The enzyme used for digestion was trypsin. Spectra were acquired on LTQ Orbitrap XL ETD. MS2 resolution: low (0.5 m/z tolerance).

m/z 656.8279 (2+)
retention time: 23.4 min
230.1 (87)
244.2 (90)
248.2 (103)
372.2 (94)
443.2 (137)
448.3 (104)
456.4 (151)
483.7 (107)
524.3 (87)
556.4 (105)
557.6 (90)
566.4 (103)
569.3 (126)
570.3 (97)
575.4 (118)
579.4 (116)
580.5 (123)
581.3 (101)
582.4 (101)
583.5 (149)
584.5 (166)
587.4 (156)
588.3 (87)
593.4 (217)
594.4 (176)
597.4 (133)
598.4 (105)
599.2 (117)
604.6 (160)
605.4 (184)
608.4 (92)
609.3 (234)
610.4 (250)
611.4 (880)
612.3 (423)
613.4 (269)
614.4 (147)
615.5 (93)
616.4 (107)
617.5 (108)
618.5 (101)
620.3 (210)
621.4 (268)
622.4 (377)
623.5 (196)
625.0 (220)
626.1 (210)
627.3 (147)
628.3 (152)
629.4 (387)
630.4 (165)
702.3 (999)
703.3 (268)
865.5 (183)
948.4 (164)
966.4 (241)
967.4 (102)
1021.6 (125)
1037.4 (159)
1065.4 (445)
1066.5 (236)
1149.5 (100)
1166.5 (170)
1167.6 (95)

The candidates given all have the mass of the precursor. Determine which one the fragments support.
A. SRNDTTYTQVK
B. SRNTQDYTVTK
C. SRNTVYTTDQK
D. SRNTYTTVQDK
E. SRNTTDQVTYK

The answer is SRNTQDYTVTK, option B. b and y ions with a match: 4 for A, 13 for B, 4 for C, 5 for D and 4 for E.

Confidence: confident
What each peak is: 702.3 (b6), 611.4 (y5), 1065.4 (b9), 612.3 (y5 M+1), 703.3 (b6 M+1), 966.4 (b8), 1066.5 (b9 M+1), 865.5 (b7), 1166.5 (b10), 948.4 (b8-18), 587.4 (b5), 569.3 (b5-18), 448.3 (y4), 248.2 (y2), 967.4 (b8 M+1), 1149.5 (b10-17), 1167.6 (b10 M+1), 244.2 (b2)